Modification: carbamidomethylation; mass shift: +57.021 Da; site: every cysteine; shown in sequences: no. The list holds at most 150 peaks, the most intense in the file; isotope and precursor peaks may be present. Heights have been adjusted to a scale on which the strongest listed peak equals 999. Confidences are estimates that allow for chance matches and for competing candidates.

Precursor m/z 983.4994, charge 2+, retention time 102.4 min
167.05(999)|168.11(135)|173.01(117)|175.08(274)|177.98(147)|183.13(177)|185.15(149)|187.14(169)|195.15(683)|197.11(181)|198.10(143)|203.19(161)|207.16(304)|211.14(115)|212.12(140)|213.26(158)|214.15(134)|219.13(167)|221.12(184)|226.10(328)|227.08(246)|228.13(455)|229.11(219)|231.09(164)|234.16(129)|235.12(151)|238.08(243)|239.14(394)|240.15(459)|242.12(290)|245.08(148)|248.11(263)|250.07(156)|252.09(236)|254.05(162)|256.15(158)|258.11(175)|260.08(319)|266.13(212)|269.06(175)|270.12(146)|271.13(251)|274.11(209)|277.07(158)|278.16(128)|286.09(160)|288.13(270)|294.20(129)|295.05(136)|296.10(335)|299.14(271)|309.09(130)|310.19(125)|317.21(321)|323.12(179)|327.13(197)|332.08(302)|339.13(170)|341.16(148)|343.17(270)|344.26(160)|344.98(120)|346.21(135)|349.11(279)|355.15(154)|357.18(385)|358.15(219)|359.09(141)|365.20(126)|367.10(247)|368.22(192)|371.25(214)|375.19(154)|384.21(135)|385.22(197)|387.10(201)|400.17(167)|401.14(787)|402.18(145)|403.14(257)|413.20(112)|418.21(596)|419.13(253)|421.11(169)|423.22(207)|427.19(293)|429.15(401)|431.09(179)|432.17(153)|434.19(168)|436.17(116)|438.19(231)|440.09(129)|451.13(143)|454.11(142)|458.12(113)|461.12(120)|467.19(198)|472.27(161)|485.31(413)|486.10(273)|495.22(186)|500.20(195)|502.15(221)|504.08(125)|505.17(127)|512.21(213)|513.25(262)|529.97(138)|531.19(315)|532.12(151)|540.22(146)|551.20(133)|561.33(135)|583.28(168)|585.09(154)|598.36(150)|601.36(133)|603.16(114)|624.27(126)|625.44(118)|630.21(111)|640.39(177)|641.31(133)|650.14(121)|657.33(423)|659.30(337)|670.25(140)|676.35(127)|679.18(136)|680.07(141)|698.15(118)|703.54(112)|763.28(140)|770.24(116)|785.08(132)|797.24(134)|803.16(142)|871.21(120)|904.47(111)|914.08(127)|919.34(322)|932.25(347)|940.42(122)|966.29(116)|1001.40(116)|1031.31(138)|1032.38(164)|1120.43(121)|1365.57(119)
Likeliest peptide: YAGHTASDEVFEKLTGIK [firm]
Modifications: none | Formula: C88H136N22O29 | Monoisotopic mass: 1964.9844 Da | Precursor mass error: -0.1 ppm | Share of listed intensity explained: 20% | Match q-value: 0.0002 | Protein's organism: Escherichia coli | Neutral mass: 1964.984 Da | Stretches of unproven order: Y1-A2, G3-H4, T5-A6, S7-D8, F11-E12, I17-K18
Assignments:
y2	260.08
y3	317.21
y4	418.21
y5	531.19
y6	659.30
y12	1365.57
b2	235.12
b4	429.15
b8	803.16
b9	932.25
b10	1031.31
y2-H2O	242.12
y3-H2O	299.14
y4-H2O	400.17
y5-H2O	513.25
b3-H2O	274.11
b5-H2O	512.21
b7-H2O	670.25
a2	207.16
a5	502.15
a4 or y4-NH3	401.14
y5 iso1	532.12

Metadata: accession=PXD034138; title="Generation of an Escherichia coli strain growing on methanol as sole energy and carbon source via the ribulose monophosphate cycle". The sample is from Escherichia coli. Experimental condition: material: cells. The proteins were cleaved with trypsin. Instrument for these spectra: Orbitrap Fusion Lumos. Fragment tolerance: 0.5 m/z.